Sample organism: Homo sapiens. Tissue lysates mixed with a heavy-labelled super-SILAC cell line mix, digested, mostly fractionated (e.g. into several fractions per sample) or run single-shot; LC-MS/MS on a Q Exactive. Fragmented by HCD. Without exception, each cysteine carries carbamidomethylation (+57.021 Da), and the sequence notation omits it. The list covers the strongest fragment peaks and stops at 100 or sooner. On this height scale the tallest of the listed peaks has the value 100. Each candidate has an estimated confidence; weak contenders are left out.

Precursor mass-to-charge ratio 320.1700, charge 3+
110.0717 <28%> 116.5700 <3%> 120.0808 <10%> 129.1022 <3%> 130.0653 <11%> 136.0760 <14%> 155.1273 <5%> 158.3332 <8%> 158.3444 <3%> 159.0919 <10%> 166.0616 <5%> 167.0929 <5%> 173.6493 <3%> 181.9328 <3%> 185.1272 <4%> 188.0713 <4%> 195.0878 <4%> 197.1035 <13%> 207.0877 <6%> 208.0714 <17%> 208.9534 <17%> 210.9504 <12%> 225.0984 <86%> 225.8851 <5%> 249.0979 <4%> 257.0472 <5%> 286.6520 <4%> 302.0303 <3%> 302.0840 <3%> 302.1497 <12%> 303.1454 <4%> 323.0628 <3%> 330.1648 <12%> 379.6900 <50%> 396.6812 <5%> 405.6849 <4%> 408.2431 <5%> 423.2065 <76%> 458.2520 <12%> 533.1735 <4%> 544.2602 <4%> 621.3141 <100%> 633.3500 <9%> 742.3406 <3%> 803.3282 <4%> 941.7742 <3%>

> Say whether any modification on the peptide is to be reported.
No modification to report.

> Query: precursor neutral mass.
Subtract 1.00728 from the m/z and multiply the result by 3: 957.488 Da.

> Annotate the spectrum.
y2 (302.1497), y3 (458.2520), y4 (621.3141), y5^2 (379.6900), y6^2 (423.2065), internal-SH-CO (197.1035), internal-SH-H2O (207.0877), internal-SH (225.0984), internal-SHYR (544.2602), imm(H) (110.0717), imm(Y) (136.0760), imm(W) (159.0919)

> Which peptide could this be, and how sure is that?
1) ISHYRPW [90%]